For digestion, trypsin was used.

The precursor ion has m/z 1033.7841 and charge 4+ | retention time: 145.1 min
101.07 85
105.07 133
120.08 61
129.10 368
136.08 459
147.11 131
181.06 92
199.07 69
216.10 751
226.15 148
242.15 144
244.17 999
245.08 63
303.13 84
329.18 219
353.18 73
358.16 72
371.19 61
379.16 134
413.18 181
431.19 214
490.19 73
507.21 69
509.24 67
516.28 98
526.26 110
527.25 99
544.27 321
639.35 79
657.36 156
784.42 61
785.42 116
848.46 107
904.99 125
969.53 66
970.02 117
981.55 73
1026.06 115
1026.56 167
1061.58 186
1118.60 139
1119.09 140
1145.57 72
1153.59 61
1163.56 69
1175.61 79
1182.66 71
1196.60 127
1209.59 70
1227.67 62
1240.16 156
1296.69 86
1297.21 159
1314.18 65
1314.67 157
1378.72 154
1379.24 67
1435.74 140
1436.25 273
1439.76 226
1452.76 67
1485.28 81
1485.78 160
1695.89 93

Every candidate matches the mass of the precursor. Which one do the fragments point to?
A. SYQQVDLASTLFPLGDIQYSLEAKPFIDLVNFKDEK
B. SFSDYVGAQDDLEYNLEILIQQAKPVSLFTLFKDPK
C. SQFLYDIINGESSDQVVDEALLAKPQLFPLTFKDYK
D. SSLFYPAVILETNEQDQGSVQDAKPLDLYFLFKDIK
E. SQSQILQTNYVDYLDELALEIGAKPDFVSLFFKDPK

It's E: SQSQILQTNYVDYLDELALEIGAKPDFVSLFFKDPK. The matched b and y ions number 3 for A, 2 for B, 2 for C, 2 for D and 24 for E.

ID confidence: 99%
Assigned peaks: 101.07: imm. Q, 120.08: imm. F, 129.10: y1-H2O, 136.08: imm. Y, 147.11: y1, 199.07: b2-NH3, 216.10: b2, 226.15: y2-H2O, 242.15: int QI, 244.17: y2, 245.08: int DE, 303.13: b3, 329.18: int SQI, 358.16: int LDE, 371.19: int EIGA, 379.16: int TNY, 413.18: b4-H2O, 431.19: b4, 507.21: int DYLD, 516.28: a5, 526.26: b5-H2O, 527.25: b5-NH3, 544.27: b5, 639.35: b6-H2O, 657.36: b6, 784.42: y13 2+, 785.42: b7, 848.46: y15 2+, 904.99: y16 2+, 969.53: y17 2+, 970.02: y17 2+ isotope, 981.55: y8, 1026.06: y18 2+, 1026.56: y18 2+ isotope, 1061.58: y19 2+, 1145.57: b10-H2O, 1163.56: b10, 1182.66: y21 2+, 1227.67: y10, 1240.16: y22 2+, 1296.69: y23 2+, 1435.74: y25 2+, 1436.25: y25 2+ isotope, 1439.76: y12, 1485.28: y26 2+, 1485.78: y26 2+ isotope, 1695.89: y15